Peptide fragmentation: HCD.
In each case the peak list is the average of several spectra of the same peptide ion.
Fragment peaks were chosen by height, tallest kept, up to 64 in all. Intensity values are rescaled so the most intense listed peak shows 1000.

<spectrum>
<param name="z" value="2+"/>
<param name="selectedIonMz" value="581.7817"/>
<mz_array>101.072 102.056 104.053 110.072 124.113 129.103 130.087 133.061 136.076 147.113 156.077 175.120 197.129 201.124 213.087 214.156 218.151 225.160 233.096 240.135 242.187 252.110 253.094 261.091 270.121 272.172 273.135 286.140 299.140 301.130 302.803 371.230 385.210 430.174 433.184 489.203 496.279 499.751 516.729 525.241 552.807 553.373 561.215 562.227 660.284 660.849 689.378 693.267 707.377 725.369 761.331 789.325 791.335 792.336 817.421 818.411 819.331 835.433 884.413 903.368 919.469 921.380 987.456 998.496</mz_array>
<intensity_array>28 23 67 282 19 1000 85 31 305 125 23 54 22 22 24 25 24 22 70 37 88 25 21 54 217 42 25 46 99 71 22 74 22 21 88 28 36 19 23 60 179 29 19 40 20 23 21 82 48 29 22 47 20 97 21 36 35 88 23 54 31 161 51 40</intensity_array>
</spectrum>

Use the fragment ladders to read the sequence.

Precursor: m/z 581.7817; charge: 2+; neutral mass: 1161.549 Da.

The y ions, taken from the C-terminus, build up from water plus a proton (19.018):
y1 133.061: +114.043 = N
y2 270.121: +137.060 = H
y3 433.184: +163.063 = Y
y4 562.227: +129.043 = E
y5 693.267: +131.040 = M
y6 792.336: +99.069 = V
y7 921.380: +129.044 = E
Subtracting the last y ion from MH+: 241.18 = a gap that could be K + L/I

b series, N-terminal residue first, counted from a proton (1.007):
b2 242.187: +241.180 = a gap that could be K + L/I
b3 371.230: +129.043 = E

Sequence with mass gaps: [241.180]EVMEYHN.

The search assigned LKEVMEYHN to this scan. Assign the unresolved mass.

241.180: LK, 241.179 by calculation
Peptide mass: 1161.549 Da (calculated).

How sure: near certain, 99%
Fragment assignments:
ion	m/z
Imm-E	102.056
Imm-M	104.053
Imm-H	110.072
y1	133.061
Imm-Y	136.076
b2-NH3	225.160
b2	242.187
y2-H2O	252.110
y2-NH3	253.094
y2	270.121
b3	371.230
internal EYH	430.174
y3	433.184
internal EVME	489.203
y8-NH3(2+)	516.729
y8(2+)	525.241
internal MEYH	561.215
y4	562.227
y5	693.267
y6	792.336
y7-H2O	903.368
y7	921.380